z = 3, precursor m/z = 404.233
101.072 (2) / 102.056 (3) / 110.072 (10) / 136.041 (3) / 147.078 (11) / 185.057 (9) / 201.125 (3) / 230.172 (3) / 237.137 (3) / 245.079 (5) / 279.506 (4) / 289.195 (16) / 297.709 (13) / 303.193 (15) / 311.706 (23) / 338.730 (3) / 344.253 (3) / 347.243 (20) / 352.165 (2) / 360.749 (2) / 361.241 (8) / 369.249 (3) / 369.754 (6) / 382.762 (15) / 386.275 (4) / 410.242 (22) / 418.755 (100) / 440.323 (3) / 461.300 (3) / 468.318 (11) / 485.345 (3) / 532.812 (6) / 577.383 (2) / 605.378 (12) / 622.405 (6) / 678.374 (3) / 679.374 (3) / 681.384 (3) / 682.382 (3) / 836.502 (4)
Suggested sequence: [TMT6plex]-RVHVDIDQ (99%)
Formula: C49[13C]4H88N15[15N]O16; Share of listed intensity explained: 66%; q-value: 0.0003; Protein: RNA-binding protein KhpA (khpA, B8FRL5); Position in protein: 69-76; Protein's organism: Desulfitobacterium hafniense; Observed mass: 1209.677 Da; Residues whose order the peaks leave open: I6-D7
Matched peaks: Q immonium 101.072, H immonium 110.072, y1 147.078, cleaved tag 230.172, internal VH 237.137, y2-NH3 245.079, b3-NH3^2+ 303.193, b3^2+ 311.706, internal HVD 352.165, b4^2+ 361.241, b1 386.275, b5-NH3^2+ 410.242, b5^2+ 418.755, b2-NH3 468.318, b2 485.345, b7^2+ 532.812, b3-NH3 605.378, b3 622.405, b5 836.502

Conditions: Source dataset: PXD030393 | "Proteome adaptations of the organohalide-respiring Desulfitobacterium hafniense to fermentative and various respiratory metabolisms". The sample originates from Desulfitobacterium hafniense DCB-2. The sample: strain: DCB-2; material: cells; extract: OFF-Gel peptide fraction; fraction: 05. Proteolytic enzyme: trypsin. How were the spectra acquired? On Orbitrap Fusion Lumos, using HCD.